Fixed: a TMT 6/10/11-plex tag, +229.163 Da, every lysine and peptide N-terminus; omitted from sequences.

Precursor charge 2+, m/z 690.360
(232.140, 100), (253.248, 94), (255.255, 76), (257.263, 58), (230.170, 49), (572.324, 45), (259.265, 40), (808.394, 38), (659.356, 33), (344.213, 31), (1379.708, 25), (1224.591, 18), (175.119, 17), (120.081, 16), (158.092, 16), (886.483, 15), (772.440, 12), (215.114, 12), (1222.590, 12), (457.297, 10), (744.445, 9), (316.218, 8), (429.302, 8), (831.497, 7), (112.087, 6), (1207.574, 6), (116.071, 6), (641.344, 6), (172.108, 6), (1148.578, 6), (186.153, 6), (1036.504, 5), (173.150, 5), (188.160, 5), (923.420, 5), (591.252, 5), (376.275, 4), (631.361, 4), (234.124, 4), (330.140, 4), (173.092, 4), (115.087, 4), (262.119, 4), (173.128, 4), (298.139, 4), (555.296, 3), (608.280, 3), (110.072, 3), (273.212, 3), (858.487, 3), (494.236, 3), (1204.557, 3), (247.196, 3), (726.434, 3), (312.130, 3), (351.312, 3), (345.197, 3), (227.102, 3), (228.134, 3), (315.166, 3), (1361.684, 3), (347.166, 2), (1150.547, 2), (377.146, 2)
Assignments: R-NH3 immonium at 112.087, F immonium at 120.081, y(1)-NH3 at 158.092, y(1) at 175.119, y(2)-NH3 at 215.114, int. LN at 228.134, intact tag at 230.170, y(2) at 232.140, int. NF-CO at 234.124, int. NF at 262.119, int. SLN at 315.166, a(1) at 316.218, y(3)-NH3 at 330.140, b(1) at 344.213, y(3) at 347.166, int. NFD at 377.146, a(2) at 429.302, b(2) at 457.297, y(4) at 494.236, b(3)-NH3 at 555.296, b(3) at 572.324, y(5)-NH3 at 591.252, y(5) at 608.280, a(4) at 631.361, b(4)-H2O at 641.344, b(4) at 659.356, a(5) at 744.445, b(5) at 772.440, y(7) at 808.394, a(6) at 858.487, b(6) at 886.483, y(8) at 923.420, y(9) at 1036.504, b(8) at 1148.578, prec at 1379.708
Peptide call: NLDSLNFDGR (confident)
PTMs: only the fixed ones
Molecular formula: C56[13C]4H95N16[15N]O20
Monoisotopic mass: 1378.7044 Da
Bond coverage: 9 of 9
Protein match: Enoyl reductase (ER) domain-containing protein (KIW84_015518, A0A9D5BR15)
Location: 243-252
Protein's organism: Pisum sativum
Observed mass: 1378.705 Da
Residues the ladder does not order: none

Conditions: The sample is from Lathyrus oleraceus subsp. oleraceus. Conditions of this sample: material: seed protein isolate. The digest was prepared with trypsin. Measured on Q Exactive.